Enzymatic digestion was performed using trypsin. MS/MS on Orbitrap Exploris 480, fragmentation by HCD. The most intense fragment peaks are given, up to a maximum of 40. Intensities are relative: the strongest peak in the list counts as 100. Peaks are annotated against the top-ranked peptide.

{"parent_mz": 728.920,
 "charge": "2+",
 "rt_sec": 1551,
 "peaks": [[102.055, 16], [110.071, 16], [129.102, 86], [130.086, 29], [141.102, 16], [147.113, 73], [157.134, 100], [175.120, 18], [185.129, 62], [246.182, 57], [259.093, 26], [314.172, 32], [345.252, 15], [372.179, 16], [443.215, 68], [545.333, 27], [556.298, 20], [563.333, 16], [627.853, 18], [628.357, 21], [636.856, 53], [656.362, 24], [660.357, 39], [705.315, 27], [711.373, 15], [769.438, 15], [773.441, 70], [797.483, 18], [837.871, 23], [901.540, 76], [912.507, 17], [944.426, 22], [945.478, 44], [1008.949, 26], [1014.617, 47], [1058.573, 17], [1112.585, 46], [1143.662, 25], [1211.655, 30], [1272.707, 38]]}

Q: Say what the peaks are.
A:
147.113	y1 +K
246.182	y2 +V
345.252	y3 +V
545.333	y5 +AE
660.357	y6 +D
773.441	y7 +I
901.540	y8 +K
1014.617	y9 +L
1143.662	y10 +E
1272.707	y11 +E
636.856	y11^2
185.129	b2 +AI
314.172	b3 +E
443.215	b4 +E
556.298	b5 +L
797.483	b7 +KI
912.507	b8 +D
1112.585	b10 +AE
1211.655	b11 +V
129.102	y1-18
130.086	y1-17
563.333	y10-18^2
627.853	y11-18^2
157.134	a2
259.093	internal EE
372.179	internal IEE
102.055	Imm-E
628.357	y11-18^2 M+1

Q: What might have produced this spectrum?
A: AIEELKIDAEVVK (0.99)

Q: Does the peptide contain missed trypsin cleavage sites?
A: 1, located after K6.

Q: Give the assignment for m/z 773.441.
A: m/z 773.441, ion y7, the last 7 residues (IDAEVVK), charge 1+.

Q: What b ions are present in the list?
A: b2, b3, b4, b5, b7, b8, b10 and b11.